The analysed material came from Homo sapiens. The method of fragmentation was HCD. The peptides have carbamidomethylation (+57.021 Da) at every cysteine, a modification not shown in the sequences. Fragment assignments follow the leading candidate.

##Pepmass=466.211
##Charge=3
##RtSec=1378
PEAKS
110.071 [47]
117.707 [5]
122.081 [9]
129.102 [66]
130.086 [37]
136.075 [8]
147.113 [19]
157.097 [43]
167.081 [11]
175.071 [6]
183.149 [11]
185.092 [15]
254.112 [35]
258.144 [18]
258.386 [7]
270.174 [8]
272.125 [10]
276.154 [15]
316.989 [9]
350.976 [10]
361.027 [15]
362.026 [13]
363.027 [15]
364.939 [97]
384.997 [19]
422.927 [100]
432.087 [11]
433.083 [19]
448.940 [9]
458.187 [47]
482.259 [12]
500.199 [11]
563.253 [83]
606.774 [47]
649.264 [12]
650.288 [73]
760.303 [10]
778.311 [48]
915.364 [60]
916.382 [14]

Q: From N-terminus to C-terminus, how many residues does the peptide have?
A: Residues: 12.

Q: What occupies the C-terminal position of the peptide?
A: Lysine, K.

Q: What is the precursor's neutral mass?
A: Applying (m/z − 1.00728) × 3 yields 1395.611 Da.

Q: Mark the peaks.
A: 147.113 -> y1+, 276.154 -> y2+, 649.264 -> y5+, 778.311 -> y6+, 915.364 -> y7+, 458.187 -> y7++, 563.253 -> y9++, 606.774 -> y10++, 650.288 -> y11++, 185.092 -> b2+, 272.125 -> b3+, 482.259 -> b5+, 129.102 -> y1-H2O+, 130.086 -> y1-NH3+, 258.144 -> y2-H2O+, 760.303 -> y6-H2O+, 167.081 -> b2-H2O+, 254.112 -> b3-H2O+, 157.097 -> a2+, 175.071 -> SS internal, 110.071 -> imm. H

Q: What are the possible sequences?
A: PSSPIHEEDEEK [0.99]

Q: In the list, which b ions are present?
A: b2, b3 and b5.

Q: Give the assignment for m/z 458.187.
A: The ion observed at m/z 458.187 is y7++. It represents the last 7 residues (HEEDEEK), charge 2+.

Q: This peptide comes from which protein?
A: E3 ubiquitin-protein ligase MGRN1 (MGRN1, O60291), residues 458 to 469.

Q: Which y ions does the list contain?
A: y1, y2, y5, y6, y7, y9, y10 and y11.